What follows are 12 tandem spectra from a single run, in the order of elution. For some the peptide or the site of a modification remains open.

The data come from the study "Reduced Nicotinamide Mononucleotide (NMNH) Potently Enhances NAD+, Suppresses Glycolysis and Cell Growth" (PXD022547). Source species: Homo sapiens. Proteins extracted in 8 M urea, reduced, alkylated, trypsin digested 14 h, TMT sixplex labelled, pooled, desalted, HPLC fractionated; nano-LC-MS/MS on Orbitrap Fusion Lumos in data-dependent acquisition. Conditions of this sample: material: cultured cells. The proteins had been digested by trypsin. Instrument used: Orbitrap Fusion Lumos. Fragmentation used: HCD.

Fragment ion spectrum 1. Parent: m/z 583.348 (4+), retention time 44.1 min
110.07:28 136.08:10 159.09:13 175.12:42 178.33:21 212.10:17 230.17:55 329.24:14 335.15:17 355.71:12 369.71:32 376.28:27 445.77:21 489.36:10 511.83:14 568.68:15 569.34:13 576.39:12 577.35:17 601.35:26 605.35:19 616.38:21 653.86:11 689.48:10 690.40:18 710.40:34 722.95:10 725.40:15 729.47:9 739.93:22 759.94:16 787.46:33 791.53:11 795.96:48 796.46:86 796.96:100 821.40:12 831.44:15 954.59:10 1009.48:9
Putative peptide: (tmt)-AQTAHIVLEDGTK(tmt)MK(tmt) as its M+1 isotope
Reliability: 0.90
Matched intensity: 25%; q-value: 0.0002; Protein: Carbamoyl-phosphate synthase [ammonia], mitochondrial (CPS1, P31327); Residues whose order the peaks leave open: A1-A4, L8-E9, G11-M14
Peak labels:
110.07,imm H
230.17,intact tag
369.71,b5++
376.28,y1+
511.83,y5++
569.34,y6++
601.35,b4+
690.40,y8++
739.93,y9++

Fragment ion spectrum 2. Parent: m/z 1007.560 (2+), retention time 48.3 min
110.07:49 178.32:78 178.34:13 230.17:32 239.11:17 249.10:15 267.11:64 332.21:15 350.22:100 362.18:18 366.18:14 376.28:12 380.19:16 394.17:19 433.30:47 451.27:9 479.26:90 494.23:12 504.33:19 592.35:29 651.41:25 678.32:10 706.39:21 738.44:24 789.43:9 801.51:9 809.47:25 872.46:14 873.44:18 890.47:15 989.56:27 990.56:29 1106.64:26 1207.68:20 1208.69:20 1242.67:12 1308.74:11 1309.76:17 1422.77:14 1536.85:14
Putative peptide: IVHELNTTVPTASFAGK(tmt)
Reliability: 0.99
Matched intensity: 76%; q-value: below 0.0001; Protein: Protein MIX23 (MIX23, Q4VC31); Residues whose order the peaks leave open: I1-H3, V9-T11
Peak labels:
110.07,imm H
230.17,intact tag
239.11,int HE-CO
249.10,int HE-H2O
267.11,int HE
332.21,b3-H2O+
350.22,b3+
362.18,int HEL-H2O
366.18,int VHE
376.28,y1+
380.19,int HEL
433.30,y2+
451.27,a4+
479.26,b4+
504.33,y3+
592.35,b5+
651.41,y4+
706.39,b6+
738.44,y5+
789.43,b7-H2O+
809.47,y6+
890.47,b8-H2O+
990.56,y8-NH3+
1106.64,y9+
1207.68,y10+
1208.69,y10+ M+1
1308.74,y11+
1422.77,y12+

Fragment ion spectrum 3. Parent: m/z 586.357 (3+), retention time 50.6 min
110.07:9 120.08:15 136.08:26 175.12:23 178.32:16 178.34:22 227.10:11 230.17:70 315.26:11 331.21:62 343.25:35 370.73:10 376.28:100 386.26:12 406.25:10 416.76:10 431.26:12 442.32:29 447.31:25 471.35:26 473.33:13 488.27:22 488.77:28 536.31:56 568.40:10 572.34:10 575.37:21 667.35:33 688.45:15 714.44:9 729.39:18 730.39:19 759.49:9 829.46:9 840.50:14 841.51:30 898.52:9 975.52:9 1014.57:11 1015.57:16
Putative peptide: VDK(tmt)AAAAAAALQAK(tmt)
Reliability: 0.75
Peak labels:
230.17,intact tag
376.28,y1+
447.31,y2+
575.37,y3+
688.45,y4+
714.44,b5+
759.49,y5+

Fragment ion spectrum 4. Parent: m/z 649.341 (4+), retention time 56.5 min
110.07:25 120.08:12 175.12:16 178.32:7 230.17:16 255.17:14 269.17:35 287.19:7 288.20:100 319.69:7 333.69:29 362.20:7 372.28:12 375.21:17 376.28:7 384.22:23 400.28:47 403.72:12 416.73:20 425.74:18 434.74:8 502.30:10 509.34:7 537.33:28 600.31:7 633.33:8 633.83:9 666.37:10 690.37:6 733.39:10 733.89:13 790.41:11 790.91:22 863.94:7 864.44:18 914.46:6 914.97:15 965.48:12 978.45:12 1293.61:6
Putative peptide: (tmt)-GIHETTFNSIMK(tmt)C(cam)DVDIR
Reliability: 0.99
Matched intensity: 77%; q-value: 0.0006; Residues whose order the peaks leave open: S9-I10, M11-D14, V15-D16
Peak labels:
110.07,imm H
120.08,imm F
175.12,y1+
230.17,intact tag
269.17,b3++
287.19,b1+
288.20,y2+
333.69,b4++
372.28,a2+
375.21,b5-H2O++
384.22,b5++
400.28,b2+
425.74,b6-H2O++
434.74,b6++
502.30,y4+
509.34,a3+
537.33,b3+
633.33,y8++
633.83,y8++ M+1
666.37,b4+
733.39,y10++
733.89,y10++ M+1
790.41,y11++
790.91,y11++ M+1
863.94,y12++
914.46,y13++

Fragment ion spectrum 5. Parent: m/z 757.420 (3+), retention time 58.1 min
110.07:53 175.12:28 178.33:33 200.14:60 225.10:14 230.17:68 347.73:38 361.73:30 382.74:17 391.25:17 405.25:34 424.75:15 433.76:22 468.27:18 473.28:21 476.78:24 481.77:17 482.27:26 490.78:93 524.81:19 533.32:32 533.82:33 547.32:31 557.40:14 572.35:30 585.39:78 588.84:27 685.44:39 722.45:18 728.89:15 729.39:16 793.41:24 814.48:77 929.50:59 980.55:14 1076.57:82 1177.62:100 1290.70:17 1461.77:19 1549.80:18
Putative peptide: NIK(tmt)HSGNITFDEIVNIAR
Reliability: 0.99
Matched intensity: 81%; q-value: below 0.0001; Protein: Large ribosomal subunit protein uL11 (RPL12, P30050); Residues whose order the peaks leave open: N1-K3, N15-A17
Peak labels:
110.07,imm H
175.12,y1+
200.14,a2+
225.10,int HS
230.17,intact tag
361.73,b4++
405.25,b5++
424.75,b6-H2O++
433.76,b6++
473.28,y4+
481.77,b7-H2O++
482.27,b7-NH3++
490.78,b7++
547.32,b8++
557.40,a3+
572.35,y5+
585.39,b3+
588.84,b9-H2O++
685.44,y6+
722.45,b4+
728.89,b11++
793.41,b12++
814.48,y7+
929.50,y8+
980.55,b7+
1076.57,y9+
1177.62,y10+
1290.70,y11+
1461.77,y13+

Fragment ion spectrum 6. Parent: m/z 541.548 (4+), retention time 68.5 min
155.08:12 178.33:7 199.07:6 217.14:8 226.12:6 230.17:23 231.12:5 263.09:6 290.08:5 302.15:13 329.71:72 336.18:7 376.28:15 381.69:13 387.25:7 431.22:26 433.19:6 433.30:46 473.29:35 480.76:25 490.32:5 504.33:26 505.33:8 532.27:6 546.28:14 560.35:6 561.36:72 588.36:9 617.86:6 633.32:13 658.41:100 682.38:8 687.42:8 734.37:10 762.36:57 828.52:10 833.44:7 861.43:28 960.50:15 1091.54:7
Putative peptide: K(tmt)DC(cam)EVVMMIGLPGAGK(tmt)
Reliability: 0.98
Matched intensity: 88%; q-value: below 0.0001; Protein: Heterogeneous nuclear ribonucleoprotein U (HNRNPU, Q00839); Residues whose order the peaks leave open: K1-D2, M8-I9, G10-L11
Peak labels:
155.08,int PG
226.12,int PGA
230.17,intact tag
231.12,int VM
263.09,int MM
290.08,int C(cam)E
302.15,int MIG
329.71,y5++
376.28,y1+
381.69,b4++
431.22,b5++
433.19,int MMIG
433.30,y2+
473.29,b2+
480.76,b6++
504.33,y3+
546.28,b7++
561.36,y4+
633.32,b3+
658.41,y5+
734.37,a4+
762.36,b4+
828.52,y7+
833.44,a5+
861.43,b5+
960.50,b6+
1091.54,b7+

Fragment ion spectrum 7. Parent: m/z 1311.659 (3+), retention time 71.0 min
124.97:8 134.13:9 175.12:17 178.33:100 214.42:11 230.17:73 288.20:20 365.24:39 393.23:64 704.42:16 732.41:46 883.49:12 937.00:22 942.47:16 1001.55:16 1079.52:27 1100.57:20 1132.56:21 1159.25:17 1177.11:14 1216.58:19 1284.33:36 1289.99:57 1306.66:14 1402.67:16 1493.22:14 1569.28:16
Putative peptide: (tmt)-YPIEHGIITNWDDM(ox)EK(tmt)IWHHTFYNELR as its M+1 isotope
Reliability: 0.90
Matched intensity: 59%; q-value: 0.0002; Residues whose order the peaks leave open: P2-E4, H5-D12, D13-E15, K16-I17, T21-E25
Peak labels:
175.12,y1+
230.17,intact tag
288.20,y2+
365.24,a1+
393.23,b1+
732.41,b4+
937.00,y12++
942.47,y7+
1079.52,y8+
1132.56,y15++
1216.58,y9+
1289.99,parent-CH4SO+++
1402.67,y10+

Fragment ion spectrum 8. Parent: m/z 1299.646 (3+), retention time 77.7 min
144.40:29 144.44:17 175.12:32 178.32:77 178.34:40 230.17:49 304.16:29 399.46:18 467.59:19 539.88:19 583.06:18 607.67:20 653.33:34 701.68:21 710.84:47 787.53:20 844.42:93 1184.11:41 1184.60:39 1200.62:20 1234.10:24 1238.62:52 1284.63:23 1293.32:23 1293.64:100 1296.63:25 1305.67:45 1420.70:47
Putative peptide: (tmt)-LAEQAERYDDMAAAMK(tmt)NVTELNEPLSNEER as its M+1 isotope
Reliability: 0.45
Close rivals: (tmt)-LAEQAERYDDMAAAMK(tmt)N(deam)VTELNEPLSNEER 0.15
Peak labels (best match):
175.12,y1+
230.17,intact tag
304.16,y2+
653.33,b9++
710.84,b10++
844.42,y7+
1184.11,b17++
1238.62,y20++
1293.32,parent-H2O+++
1293.64,parent-NH3+++
1305.67,b9+
1420.70,b10+

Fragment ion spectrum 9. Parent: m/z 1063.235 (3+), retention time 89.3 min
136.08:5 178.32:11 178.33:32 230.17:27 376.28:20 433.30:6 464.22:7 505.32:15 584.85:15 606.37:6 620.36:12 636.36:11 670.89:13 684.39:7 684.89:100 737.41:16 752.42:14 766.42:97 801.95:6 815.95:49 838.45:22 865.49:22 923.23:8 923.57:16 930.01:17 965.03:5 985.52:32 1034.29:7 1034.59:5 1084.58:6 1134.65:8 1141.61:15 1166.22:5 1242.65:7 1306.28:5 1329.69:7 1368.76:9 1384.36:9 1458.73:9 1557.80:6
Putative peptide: (tmt)-IK(tmt)WGD(-h2o)AGAEYVVESTGVFTTMEK(tmt)
Reliability: 0.80
Peak labels:
136.08,imm Y
230.17,intact tag
376.28,y1+
505.32,y2+
584.85,b7++
620.36,b8++
636.36,y3+
684.89,b9++
737.41,y4+
766.42,b10++
815.95,b11++
838.45,y5+
865.49,b12++
930.01,b13++
985.52,y6+
1141.61,y8+
1242.65,y9+
1329.69,y10+
1368.76,b9+
1458.73,y11+
1557.80,y12+

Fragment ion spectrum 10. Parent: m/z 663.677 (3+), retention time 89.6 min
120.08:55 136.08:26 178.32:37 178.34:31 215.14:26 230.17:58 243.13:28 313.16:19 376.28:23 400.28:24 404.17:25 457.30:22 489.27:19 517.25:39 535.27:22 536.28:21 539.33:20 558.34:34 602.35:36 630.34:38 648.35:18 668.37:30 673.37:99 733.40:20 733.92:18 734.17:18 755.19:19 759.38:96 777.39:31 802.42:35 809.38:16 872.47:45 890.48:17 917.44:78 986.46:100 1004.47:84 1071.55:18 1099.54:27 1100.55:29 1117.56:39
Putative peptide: unknown

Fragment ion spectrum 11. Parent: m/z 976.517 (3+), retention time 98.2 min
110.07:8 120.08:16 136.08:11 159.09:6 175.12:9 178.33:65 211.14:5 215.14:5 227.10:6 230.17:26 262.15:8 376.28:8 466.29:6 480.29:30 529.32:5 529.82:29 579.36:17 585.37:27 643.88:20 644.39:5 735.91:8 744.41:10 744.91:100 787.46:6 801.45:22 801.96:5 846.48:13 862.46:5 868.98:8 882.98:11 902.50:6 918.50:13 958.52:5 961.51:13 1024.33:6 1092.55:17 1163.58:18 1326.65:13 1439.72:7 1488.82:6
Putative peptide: (tmt)-K(tmt)GWEVVESDLYAMN(deam)FNPIISR
Reliability: 0.95
Matched intensity: 74%; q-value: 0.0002; Protein: NAD(P)H dehydrogenase [quinone] 1 (NQO1, P15559); Residues whose order the peaks leave open: K1-E4, S8-D9, F15-N16, P17-I19
Peak labels:
120.08,imm F
136.08,imm Y
159.09,imm W
175.12,y1+
211.14,int PI
230.17,intact tag
262.15,y2+
480.29,b4++
529.82,b5++
579.36,b6++
585.37,y5+
643.88,b7++
735.91,b9-H2O++
744.91,b9++
801.45,b10++
846.48,y7+
882.98,b11++
918.50,b12++
961.51,y8+
1092.55,y9+
1163.58,y10+
1326.65,y11+
1439.72,y12+
1488.82,b9+

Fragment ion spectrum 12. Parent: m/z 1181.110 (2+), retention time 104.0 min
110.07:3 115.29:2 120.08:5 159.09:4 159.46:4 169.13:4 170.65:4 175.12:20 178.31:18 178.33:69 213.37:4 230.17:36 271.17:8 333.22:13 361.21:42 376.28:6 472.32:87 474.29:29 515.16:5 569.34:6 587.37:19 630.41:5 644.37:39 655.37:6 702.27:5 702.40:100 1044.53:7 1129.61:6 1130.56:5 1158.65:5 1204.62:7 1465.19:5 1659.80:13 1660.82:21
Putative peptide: (tmt)-MLLDPMGGIVMTNDGN(deam)AILR
Reliability: 0.90
Matched intensity: 72%; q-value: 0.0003; Protein: T-complex protein 1 subunit gamma (CCT3, P49368); Residues whose order the peaks leave open: P5-G8, V10-D14, G15-N16, A17-L19
Peak labels:
175.12,y1+
230.17,intact tag
271.17,y2-NH3+
333.22,a1+
361.21,b1+
472.32,y4+
474.29,b2+
587.37,b3+
644.37,y6+
702.40,b4+
1044.53,b8+
1204.62,y11+
1659.80,y16+
1660.82,y16+ M+1